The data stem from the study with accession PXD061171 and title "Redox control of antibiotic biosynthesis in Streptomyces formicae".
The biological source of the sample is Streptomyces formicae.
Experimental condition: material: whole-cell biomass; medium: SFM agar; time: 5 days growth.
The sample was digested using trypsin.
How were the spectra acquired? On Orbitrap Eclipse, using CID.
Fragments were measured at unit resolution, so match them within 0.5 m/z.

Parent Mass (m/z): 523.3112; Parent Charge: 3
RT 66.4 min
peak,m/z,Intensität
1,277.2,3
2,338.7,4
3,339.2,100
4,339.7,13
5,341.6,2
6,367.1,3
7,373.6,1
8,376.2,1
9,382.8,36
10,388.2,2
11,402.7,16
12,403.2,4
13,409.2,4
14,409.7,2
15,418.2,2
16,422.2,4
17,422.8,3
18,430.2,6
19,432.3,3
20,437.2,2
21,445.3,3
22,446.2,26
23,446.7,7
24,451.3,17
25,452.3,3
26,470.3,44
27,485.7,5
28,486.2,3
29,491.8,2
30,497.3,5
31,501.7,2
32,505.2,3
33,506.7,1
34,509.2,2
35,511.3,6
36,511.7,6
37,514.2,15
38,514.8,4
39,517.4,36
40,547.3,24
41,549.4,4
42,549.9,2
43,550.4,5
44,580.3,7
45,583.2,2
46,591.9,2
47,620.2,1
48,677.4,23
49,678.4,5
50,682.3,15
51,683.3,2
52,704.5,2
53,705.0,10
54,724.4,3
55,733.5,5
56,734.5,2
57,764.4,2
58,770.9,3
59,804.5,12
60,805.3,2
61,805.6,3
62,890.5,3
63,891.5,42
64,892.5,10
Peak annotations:
339.2 y3++
367.1 b4++
382.8 y4++
402.7 b5++
446.2 b6++
451.3 y1+
452.3 y1+ 13C
505.2 b2+
517.4 parent-H2O+++
580.3 y2+
677.4 y3+
678.4 y3+ 13C
733.5 b4+
734.5 b4+ 13C
764.4 y4+
804.5 b5+
805.3 b5+ 13C
891.5 b6+
892.5 b6+ 13C
Proposed peptide: [TMTpro]-LSDLASPEK[TMTpro] (99%)
Modifications: a TMTpro tag on the N-terminus and a TMTpro tag on K9
Elemental formula: C57[13C]14H120N12[15N]4O22
Calculated monoisotopic mass: 1566.9114 Da
Precursor mass error: +0.2 ppm
Matched intensity: 59%
Backbone bonds with an ion: 6 of 8
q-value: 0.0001
From protein: serine-type D-Ala-D-Ala carboxypeptidase (KY5_3489c, A0A291QAI1)
Precursor neutral mass: 1566.912 Da
Residues the ladder does not order: L1-S2, D3-L4